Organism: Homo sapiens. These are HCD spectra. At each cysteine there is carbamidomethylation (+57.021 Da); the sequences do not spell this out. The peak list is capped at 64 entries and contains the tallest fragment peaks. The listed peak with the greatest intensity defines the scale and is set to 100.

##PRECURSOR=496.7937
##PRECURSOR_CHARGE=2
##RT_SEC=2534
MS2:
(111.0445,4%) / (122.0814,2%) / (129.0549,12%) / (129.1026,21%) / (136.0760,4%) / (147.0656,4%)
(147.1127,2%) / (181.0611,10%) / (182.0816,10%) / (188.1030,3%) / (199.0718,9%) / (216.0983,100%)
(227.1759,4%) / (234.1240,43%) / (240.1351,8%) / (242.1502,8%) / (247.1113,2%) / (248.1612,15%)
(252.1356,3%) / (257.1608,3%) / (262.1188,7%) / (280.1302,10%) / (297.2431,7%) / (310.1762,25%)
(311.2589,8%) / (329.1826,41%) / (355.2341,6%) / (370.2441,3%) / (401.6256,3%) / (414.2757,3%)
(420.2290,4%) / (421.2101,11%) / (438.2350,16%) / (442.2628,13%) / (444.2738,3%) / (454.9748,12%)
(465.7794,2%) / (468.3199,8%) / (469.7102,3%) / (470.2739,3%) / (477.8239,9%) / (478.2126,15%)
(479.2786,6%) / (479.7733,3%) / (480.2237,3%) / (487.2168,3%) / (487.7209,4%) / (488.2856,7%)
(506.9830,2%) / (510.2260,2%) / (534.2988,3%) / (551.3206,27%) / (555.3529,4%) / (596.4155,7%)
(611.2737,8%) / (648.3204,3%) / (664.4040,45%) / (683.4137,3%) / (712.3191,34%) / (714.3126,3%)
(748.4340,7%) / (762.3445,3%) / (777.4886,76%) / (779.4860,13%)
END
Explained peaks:
y_1+ 182.0816
y_2+ 310.1762
y_3+ 438.2350
y_4+ 551.3206
y_5+ 664.4040
y_6+ 777.4886
b_2+ 216.0983
b_3+ 329.1826
b_4+ 442.2628
b_5+ 555.3529
b_6+ 683.4137
y_3-NH3+ 421.2101
y_4-NH3+ 534.2988
b_2-NH3+ 199.0718
a_2+ 188.1030
internal LL 227.1759
internal QL 242.1502
internal QK 257.1608
internal QLL 355.2341
internal LQK 370.2441
internal QLLL 468.3199
imm(Y) 136.0760
Potential peptides:
  SQLLLQKY - 0.99
Formula: C46H77N11O13; Error: +2.6 ppm; Explained intensity: 57%; Bonds covered: 6 of 7; Protein's organism: Homo sapiens; Measured neutral mass: 991.573 Da